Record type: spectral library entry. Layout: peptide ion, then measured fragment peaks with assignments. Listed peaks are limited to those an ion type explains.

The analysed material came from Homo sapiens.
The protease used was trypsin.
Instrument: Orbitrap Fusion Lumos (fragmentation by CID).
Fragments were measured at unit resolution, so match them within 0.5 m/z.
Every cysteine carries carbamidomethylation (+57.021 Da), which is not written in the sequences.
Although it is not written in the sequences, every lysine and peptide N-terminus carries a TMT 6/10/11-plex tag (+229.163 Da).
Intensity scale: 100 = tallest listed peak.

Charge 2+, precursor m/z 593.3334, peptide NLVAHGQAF
382.8	8	b5^2
411.2	9	b6^2
422.3	3	y4
457.4	3	b2
475.3	83	b7^2
510.8	100	b8^2
556.4	13	b3
559.3	11	y5
584.6	42	precursor-H2O^2
627.4	23	b4
736.5	3	a5
764.5	23	b5
821.5	8	b6
ID confidence: 99%

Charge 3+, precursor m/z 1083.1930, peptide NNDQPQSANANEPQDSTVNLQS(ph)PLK
376.3	11	y1
573.3	10	b3
586.3	28	y3
587.4	5	y3 13C
655.4	12	y4-H3PO4
701.4	40	b4
702.4	12	b4 13C
735.4	7	y4-H2O
753.4	20	y4
754.4	4	y4 13C
757.3	8	b12^2
783.4	5	y5-H3PO4
819.7	23	y13-H3PO4^2 or y12^2
863.3	6	y5-H2O
864.5	8	y5-NH3
868.6	80	y13^2
881.5	6	y5
926.5	15	b6
927.4	6	b6 13C
933.0	12	y14^2
990.4	14	y15^2
994.5	18	y6
1013.5	12	b7
1025.7	10	y16^2
1050.9	100	precursor-H3PO4^3
1108.5	31	y7
1109.6	26	y7 13C
1162.0	8	y19^2
1184.4	53	b20^2
1198.6	20	b9
1199.6	10	b9 13C
1207.8	7	y8
1208.6	5	y8 13C
1269.5	14	b10
1270.6	12	b10 13C
1274.6	32	y21^2
1282.9	10	b22-H3PO4^2
1383.7	22	b11
1384.7	12	b11 13C
1495.6	4	b12-NH3
1496.7	5	b12-NH3 13C
1512.6	66	b12
1513.6	49	b12 13C
1735.8	5	y13
1736.8	4	y13 13C
ID confidence: 99%